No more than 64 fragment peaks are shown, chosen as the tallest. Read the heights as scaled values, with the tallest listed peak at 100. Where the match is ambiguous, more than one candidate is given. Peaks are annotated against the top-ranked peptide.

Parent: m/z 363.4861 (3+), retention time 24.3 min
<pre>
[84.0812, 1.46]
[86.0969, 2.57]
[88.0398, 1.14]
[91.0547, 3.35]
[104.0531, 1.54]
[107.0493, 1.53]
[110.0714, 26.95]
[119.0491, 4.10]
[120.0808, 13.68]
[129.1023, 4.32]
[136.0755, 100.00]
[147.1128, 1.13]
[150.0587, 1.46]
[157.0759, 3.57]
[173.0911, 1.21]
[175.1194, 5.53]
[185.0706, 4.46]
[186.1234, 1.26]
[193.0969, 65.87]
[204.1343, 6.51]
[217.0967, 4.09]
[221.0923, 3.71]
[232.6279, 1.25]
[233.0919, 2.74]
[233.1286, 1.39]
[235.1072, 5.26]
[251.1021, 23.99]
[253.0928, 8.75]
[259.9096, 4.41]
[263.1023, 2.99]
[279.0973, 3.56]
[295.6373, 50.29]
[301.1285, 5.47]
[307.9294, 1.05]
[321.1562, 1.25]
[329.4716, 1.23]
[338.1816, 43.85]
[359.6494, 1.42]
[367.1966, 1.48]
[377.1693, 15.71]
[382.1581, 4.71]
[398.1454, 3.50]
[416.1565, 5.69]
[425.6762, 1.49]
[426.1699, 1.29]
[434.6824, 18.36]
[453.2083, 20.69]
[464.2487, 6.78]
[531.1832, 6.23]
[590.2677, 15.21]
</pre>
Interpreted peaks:
88.0398 → D immonium
110.0714 → H immonium
136.0755 → Y immonium
175.1194 → y1
193.0969 → a2
221.0923 → b2
251.1021 → internal YD-28
253.0928 → internal HD
279.0973 → internal YD
295.6373 → y4^2
301.1285 → internal YH
321.1562 → y2-17
338.1816 → y2
377.1693 → y5^2
416.1565 → internal DYH
425.6762 → y6-18^2
426.1699 → y6-17^2
434.6824 → y6^2
453.2083 → y3
531.1832 → internal DYHD
590.2677 → y4
Possible sequences: {"GYDYHDYR": "99%"}
Formula: C49H61N13O16 | Monoisotopic mass: 1087.4359 Da | Precursor mass error: +0.5 ppm | Explained intensity: 82% | Protein: Heterogeneous nuclear ribonucleoprotein R (HNRNPR, O43390) | Species: Homo sapiens | Observed mass: 1087.436 Da | Stretches of unproven order: G1-Y2

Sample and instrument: Material from Homo sapiens was analysed. Recorded for this sample: material: peripheral blood mononuclear cell nuclear extract; treatment: none (nuclear proteome); extract: nuclear extract, FASP digest; method: label-free, SAX fractionation; fraction: SAX pH 5. Ion dissociation was performed by HCD.